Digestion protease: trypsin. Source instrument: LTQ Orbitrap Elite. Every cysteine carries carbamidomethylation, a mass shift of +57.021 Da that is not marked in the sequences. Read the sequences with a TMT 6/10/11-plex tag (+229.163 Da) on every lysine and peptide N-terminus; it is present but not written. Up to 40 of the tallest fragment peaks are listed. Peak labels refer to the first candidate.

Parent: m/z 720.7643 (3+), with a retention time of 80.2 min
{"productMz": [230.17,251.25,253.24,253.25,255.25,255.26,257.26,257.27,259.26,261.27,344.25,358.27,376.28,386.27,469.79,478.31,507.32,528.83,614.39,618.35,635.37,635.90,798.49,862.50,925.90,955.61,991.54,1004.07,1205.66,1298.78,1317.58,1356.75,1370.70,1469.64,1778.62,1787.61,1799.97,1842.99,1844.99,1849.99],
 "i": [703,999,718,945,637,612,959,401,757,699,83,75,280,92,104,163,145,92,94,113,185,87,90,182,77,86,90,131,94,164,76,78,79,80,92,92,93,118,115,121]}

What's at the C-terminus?
Lysine [K].

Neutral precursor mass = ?
2159.271 Da. Working: subtract the proton mass 1.00728 from the m/z, then multiply by 3.

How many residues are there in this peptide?
12 residues long.

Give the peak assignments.
376.28 (y1 +K), 507.32 (y2 +M), 635.37 (y3 +Q), 862.50 (y5 +VQ), 991.54 (y6 +E), 1205.66 (y8 +TI), 386.27 (b1 +R), 955.61 (b4 +KPD), 478.31 (b4²⁺), 528.83 (b5²⁺ +T), 1298.78 (b7 +IE), 618.35 (y3-NH3), 469.79 (b4-NH3²⁺), 358.27 (a1), 230.17 (tag ion)

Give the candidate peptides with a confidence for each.
1. RKPDTIEVQQMK (prob. 99%)

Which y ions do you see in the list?
y1, y2, y3, y5, y6 and y8.